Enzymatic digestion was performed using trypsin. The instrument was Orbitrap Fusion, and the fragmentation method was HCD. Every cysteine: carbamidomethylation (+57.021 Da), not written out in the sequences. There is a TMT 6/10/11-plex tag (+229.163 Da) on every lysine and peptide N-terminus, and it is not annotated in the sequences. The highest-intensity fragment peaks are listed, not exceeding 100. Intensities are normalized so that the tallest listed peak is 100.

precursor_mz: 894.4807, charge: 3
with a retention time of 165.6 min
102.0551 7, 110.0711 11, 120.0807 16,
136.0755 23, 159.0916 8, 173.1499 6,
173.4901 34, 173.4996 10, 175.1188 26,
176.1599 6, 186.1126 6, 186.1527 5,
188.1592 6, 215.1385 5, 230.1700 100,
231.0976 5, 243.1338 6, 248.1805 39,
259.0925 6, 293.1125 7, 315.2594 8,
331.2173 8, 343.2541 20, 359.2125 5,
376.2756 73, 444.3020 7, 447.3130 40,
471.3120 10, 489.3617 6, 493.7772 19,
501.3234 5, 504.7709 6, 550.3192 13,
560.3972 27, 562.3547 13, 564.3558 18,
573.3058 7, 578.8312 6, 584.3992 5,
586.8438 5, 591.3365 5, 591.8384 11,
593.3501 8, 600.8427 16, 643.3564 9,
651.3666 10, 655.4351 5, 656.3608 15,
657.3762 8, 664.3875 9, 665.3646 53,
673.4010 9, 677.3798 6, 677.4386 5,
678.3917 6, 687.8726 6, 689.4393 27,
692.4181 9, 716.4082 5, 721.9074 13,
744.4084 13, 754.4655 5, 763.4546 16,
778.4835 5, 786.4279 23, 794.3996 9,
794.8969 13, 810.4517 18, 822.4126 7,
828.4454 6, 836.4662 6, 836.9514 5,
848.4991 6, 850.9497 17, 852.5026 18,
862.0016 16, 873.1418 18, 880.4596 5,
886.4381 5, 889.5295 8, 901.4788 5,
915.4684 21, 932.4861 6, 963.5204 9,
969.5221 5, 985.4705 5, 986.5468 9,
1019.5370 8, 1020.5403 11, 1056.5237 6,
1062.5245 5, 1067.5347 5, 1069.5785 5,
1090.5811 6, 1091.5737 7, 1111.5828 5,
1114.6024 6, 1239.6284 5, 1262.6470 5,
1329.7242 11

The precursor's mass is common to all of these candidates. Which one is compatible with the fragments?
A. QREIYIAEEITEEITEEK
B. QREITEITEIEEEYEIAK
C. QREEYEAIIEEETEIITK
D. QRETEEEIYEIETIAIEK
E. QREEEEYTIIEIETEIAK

Choice B (QREITEITEIEEEYEIAK).

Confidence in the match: very high, 99%
Peak labels: {"102.0551": "Imm-E", "136.0755": "Imm-Y", "230.1700": "cleaved tag", "376.2756": "y1", "447.3130": "y2", "493.7772": "b6^2", "550.3192": "b7^2", "560.3972": "y3", "591.8384": "b8-H2O^2", "600.8427": "b8^2", "656.3608": "b9-H2O^2", "665.3646": "b9^2", "689.4393": "y4", "721.9074": "b10^2", "786.4279": "b11^2", "850.9497": "b12^2", "852.5026": "y5", "915.4684": "b13^2", "969.5221": "b6-NH3", "986.5468": "b6", "1239.6284": "y8", "1329.7242": "b9"}